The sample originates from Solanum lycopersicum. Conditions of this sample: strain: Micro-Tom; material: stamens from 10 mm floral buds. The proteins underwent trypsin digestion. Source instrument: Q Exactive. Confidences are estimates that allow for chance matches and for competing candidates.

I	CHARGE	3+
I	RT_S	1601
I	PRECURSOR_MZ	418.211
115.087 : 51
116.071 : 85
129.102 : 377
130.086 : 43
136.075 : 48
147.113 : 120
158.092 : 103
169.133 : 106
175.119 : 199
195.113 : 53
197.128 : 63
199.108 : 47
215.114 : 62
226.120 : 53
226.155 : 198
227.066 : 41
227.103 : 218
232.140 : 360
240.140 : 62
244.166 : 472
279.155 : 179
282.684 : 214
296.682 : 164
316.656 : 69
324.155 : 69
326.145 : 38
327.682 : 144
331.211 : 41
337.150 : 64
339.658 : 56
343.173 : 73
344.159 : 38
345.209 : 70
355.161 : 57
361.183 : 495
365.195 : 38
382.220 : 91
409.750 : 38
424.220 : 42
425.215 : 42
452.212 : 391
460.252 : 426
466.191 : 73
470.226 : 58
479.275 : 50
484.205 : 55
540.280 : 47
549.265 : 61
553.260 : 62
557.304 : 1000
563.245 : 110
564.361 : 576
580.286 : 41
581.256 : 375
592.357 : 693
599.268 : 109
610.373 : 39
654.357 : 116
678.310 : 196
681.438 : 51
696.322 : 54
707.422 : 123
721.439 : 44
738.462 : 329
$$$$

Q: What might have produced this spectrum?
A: EDKPEPPVEGR
Est. probability: 99%
Lower-ranked matches: none in contention

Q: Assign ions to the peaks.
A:
m/z 158.092: y1-17
m/z 169.133: internal PV-28
m/z 175.119: y1
m/z 195.113: internal PP
m/z 197.128: internal PV
m/z 215.114: y2-17
m/z 226.155: internal KP
m/z 227.066: b2-18
m/z 227.103: b4-17^2
m/z 232.140: y2
m/z 279.155: y5^2
m/z 324.155: internal PEP
m/z 327.682: y6^2
m/z 339.658: b6-18^2
m/z 343.173: y3-18
m/z 344.159: y3-17
m/z 355.161: b3-18
m/z 361.183: y3
m/z 452.212: b4-18
m/z 460.252: y4
m/z 470.226: b4
m/z 540.280: y5-17
m/z 557.304: y5
m/z 581.256: b5-18
m/z 599.268: b5
m/z 654.357: y6
m/z 678.310: b6-18
m/z 696.322: b6

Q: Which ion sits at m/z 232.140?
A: Identity of m/z 232.140: y2 - the last 2 residues (GR), charge 1+.

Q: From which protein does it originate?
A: Cytosolic ascorbate peroxidase 1 (APX1, Q3I5C4), residues 120 to 130; it is shared, with other genes numbering 3.

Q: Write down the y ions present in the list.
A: y1, y2, y3, y4, y5 and y6.